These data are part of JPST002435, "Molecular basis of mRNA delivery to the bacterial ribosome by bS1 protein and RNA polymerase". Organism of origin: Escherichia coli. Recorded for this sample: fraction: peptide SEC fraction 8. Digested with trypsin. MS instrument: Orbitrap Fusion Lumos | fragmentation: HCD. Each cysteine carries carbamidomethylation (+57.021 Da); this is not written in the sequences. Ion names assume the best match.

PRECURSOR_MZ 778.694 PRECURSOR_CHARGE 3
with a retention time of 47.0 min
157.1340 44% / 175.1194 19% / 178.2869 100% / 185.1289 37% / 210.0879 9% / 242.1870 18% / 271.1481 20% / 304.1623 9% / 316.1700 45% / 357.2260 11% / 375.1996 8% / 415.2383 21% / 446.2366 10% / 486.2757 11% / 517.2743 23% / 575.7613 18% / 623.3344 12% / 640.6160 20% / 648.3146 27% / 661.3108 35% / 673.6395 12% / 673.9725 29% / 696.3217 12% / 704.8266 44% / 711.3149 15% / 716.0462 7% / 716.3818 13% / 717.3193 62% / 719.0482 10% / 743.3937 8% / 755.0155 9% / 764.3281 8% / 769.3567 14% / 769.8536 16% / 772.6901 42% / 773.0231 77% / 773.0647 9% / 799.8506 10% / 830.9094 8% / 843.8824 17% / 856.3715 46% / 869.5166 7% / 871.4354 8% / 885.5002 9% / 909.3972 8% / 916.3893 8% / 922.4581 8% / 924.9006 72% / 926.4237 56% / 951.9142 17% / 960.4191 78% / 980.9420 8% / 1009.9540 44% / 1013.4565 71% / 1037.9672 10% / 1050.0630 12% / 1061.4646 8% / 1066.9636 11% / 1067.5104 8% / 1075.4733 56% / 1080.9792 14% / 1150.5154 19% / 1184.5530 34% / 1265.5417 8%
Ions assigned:
175.1194  y1
304.1623  y2
375.1996  y3
446.2366  y4
517.2743  y5
648.3146  y6
926.4237  y8
1013.4565  y9
1150.5154  y10
575.7613  y10++
1265.5417  y11
856.3715  y15++
924.9006  y16++
960.4191  y17++
1009.9540  y18++
673.6395  y18+++
1075.4733  y19++
717.3193  y19+++
755.0155  y20+++
185.1289  b2
316.1700  b3
415.2383  b4
486.2757  b5
623.3344  b6
922.4581  b9
1184.5530  b11
661.3108  b12++
704.8266  b13++
843.8824  b15++
909.3972  b16++
916.3893  y16-NH3++
951.9142  y17-NH3++
1066.9636  y19-NH3++
769.3567  b14-H2O++
769.8536  b14-NH3++
157.1340  a2
772.6901  precursor-H2O+++
773.0231  precursor-NH3+++
Potential peptides: {"AIMVAHNANFDHSFMMAAAER": "99%"}
Chemical formula: C100H152N30O29S3
Calculated mass: 2333.0504 Da
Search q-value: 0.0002
Measured neutral mass: 2333.060 Da
Order taken from the database: N7-N9, F14-M15